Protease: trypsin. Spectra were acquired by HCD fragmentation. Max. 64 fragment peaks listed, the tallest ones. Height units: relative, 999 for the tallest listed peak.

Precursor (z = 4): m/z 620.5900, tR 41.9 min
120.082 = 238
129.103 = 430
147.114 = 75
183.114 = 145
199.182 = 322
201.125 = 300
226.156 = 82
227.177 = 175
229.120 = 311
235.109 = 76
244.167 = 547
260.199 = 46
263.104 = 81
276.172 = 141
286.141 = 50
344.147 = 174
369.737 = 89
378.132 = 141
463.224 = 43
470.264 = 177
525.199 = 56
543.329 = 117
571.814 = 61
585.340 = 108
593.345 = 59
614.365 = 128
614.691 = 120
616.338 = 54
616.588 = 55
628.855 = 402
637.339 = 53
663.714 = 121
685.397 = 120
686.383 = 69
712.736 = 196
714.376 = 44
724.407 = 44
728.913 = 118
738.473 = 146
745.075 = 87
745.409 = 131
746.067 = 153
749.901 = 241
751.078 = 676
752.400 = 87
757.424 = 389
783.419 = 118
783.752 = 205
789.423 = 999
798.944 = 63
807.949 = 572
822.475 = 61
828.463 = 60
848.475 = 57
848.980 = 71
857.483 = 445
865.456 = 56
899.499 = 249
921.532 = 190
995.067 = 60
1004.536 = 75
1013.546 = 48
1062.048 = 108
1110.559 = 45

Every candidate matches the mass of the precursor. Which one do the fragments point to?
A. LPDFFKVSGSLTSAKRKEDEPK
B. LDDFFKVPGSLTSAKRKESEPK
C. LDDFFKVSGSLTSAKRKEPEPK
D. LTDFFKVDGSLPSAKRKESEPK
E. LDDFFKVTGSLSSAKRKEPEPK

E fits best. b and y ion matches: 4 for A, 15 for B, 17 for C, 10 for D and 22 for E.

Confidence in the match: 0.99
Assignments: 147.114: y1; 244.167: y2; 470.264: y4; 585.340: y10^2+; 628.855: y11^2+; 685.397: y12^2+; 728.913: y13^2+; 757.424: y14^2+; 807.949: y15^2+; 857.483: y16^2+; 921.532: y17^2+; 614.691: y17^3+; 995.067: y18^2+; 663.714: y18^3+; 712.736: y19^3+; 751.078: y20^3+; 789.423: y21^3+; 229.120: b2; 344.147: b3; 865.456: b7; 1110.559: b10; 746.067: b20^3+; 129.103: y1-H2O; 226.156: y2-H2O; 798.944: y15-H2O^2+; 848.475: y16-H2O^2+; 201.125: a2; 616.338: prec-NH3^4+; 235.109: internal DF-CO; 263.104: internal DF; 276.172: internal FK; 378.132: internal DDF; 525.199: internal DDFF; 120.082: immonium F; 616.588: prec-NH3^4+ isotope; 848.980: y16-H2O^2+ isotope